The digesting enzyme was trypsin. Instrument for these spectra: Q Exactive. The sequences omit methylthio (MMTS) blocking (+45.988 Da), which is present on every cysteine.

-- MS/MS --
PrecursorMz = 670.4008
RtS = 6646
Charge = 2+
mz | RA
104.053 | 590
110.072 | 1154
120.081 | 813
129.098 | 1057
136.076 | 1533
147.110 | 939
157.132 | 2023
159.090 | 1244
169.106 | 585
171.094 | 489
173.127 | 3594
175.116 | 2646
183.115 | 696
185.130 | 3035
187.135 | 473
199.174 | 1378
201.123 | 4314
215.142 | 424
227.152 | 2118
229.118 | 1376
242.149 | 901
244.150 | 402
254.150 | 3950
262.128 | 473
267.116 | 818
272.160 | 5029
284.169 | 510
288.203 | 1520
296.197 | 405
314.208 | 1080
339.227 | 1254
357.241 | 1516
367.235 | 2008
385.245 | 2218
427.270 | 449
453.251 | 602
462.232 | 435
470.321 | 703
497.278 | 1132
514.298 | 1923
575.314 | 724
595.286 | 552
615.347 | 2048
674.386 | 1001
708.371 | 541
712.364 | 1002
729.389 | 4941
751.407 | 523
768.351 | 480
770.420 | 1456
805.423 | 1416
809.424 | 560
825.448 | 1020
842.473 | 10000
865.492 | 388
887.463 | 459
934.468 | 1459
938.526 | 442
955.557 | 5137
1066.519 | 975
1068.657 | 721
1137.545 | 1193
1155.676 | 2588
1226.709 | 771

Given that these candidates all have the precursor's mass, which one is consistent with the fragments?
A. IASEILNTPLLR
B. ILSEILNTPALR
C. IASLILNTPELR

Choose C, IASLILNTPELR.

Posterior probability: 0.99
Assigned peaks: 157.132 a2, 175.116 y1, 185.130 b2, 254.150 b3-H2O, 272.160 b3, 288.203 y2, 296.197 internal-SLI-H2O, 314.208 internal-SLI, 367.235 b4-H2O, 385.245 b4, 514.298 y4, 615.347 y5, 712.364 y6-NH3, 729.389 y6, 825.448 y7-NH3, 842.473 y7, 938.526 y8-NH3, 955.557 y8, 1155.676 y10, 1226.709 y11
Looks chimeric with: SLAMEMVLTGER [z=2] - 201.123 b2, 462.232 y4, 575.314 y5, 674.386 y6, 805.423 y7, 934.468 y8